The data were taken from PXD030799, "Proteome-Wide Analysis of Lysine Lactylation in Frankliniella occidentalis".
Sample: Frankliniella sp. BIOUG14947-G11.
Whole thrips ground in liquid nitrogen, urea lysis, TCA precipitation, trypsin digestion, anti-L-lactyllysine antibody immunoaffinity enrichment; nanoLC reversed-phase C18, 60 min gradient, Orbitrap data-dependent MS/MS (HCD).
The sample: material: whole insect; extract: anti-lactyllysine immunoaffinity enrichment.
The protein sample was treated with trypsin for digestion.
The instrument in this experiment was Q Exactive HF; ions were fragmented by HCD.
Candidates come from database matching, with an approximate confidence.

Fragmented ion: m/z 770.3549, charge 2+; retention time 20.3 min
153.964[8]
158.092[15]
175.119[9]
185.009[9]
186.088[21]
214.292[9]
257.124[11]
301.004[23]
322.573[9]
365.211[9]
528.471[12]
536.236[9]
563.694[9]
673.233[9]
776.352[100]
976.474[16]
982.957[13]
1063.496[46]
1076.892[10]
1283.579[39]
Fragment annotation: a2 158.09 | y1 175.12 | b2 186.09 | b3 257.12 | y7 776.35 | y8 976.47 | y9 1063.50 | y11 1283.58
Best hit: NAAGYSK[+72.0211]PSQSSDR
Est. probability: 40%
Measured neutral mass: 1538.695 Da